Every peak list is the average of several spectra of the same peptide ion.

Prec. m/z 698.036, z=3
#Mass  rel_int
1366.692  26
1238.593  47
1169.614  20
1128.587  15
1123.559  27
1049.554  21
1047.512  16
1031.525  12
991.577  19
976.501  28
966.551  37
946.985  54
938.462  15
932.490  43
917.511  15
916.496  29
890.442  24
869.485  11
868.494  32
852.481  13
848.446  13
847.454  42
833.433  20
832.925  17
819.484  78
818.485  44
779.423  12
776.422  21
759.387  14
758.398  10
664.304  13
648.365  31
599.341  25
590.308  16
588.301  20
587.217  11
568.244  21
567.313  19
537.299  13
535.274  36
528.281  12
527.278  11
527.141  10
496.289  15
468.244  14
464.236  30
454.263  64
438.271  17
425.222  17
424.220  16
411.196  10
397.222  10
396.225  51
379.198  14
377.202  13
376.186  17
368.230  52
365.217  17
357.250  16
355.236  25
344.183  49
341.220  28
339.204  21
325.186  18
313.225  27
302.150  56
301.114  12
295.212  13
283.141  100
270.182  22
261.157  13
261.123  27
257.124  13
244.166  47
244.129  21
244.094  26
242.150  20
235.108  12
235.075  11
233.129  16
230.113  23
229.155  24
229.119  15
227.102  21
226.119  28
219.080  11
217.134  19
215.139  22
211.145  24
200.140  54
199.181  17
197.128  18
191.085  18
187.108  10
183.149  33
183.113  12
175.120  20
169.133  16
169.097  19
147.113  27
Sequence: AKLDANLKDFEAQLASTEK (prob. 0.99)
Elemental formula: C91H150N24O32
Calculated monoisotopic mass: 2091.0848 Da
Matched intensity: 26%
Matched peaks: 147.113 [y1+]; 377.202 [y3+]; 464.236 [y4+]; 535.274 [y5+]; 648.365 [y6+]; 776.422 [y7+]; 847.454 [y8+]; 976.501 [y9+]; 1123.559 [y10+]; 1238.593 [y11+]; 1366.692 [y12+]; 832.925 [y15++]; 890.442 [y16++]; 946.985 [y17++]; 200.140 [b2+]; 313.225 [b3+]; 779.423 [b14++]; 758.398 [y7-H2O+]; 759.387 [y7-NH3+]; 938.462 [y17-NH3++]; 183.113 [b2-NH3+]; 295.212 [b3-H2O+]; 301.114 [internal-DAN]; 833.433 [y15++ M+1]; 848.446 [y8+ M+1]

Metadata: The sample is from Escherichia coli. Ion dissociation was performed by HCD.